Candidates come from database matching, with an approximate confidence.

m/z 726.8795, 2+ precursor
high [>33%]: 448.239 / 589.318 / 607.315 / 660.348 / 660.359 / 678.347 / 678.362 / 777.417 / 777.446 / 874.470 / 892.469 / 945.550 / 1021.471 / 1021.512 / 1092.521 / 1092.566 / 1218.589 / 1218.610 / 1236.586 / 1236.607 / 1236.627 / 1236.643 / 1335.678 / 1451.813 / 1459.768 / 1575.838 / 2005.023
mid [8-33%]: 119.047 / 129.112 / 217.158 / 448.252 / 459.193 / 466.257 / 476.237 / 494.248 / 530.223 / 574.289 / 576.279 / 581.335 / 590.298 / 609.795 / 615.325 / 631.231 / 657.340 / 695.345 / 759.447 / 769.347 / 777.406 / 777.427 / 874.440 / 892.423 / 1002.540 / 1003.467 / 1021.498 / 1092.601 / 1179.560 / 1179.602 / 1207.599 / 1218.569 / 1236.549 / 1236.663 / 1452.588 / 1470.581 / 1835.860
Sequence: ELNHLAVDEASGVV
Reliability: 0.99
Elemental formula: C62H101N17O23
Theoretical neutral mass: 1451.7256 Da
Intensity explained: 29%
Source protein: Plexin-B2 (PLXNB2, O15031)
Location: 33-46
Protein's organism: Homo sapiens
Residues whose order the peaks leave open: E1-H4
Peak assignments:
y2 217.158
b4 494.248
b5 607.315
b6 678.362
b7 777.427
b8 892.469
b9 1021.498
b10 1092.521
b11 1179.560
b11++ 590.298
b12 1236.586
b13 1335.678
b4-H2O 476.237
b5-H2O 589.318
b6-H2O 660.348
b7-H2O 759.447
b8-H2O 874.440
b9-H2O 1003.467
b12-H2O 1218.569
b12-H2O++ 609.795

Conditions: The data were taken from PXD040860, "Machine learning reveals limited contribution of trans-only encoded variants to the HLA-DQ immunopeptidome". The sample is from Homo sapiens. The sample: run type: fraction series; strain: IHW09063; material: HLA-homozygous B lymphoblastoid cells; medium: RPMI with 15% fetal bovine serum and sodium pyruvate; extract: HLA-DQ-bound peptides (SPVL3 antibody affinity eluate); fraction: RP-HPLC fraction 20. No enzymatic digestion preceded the measurement of these peptides. Mass spectrometer used: TripleTOF 5600.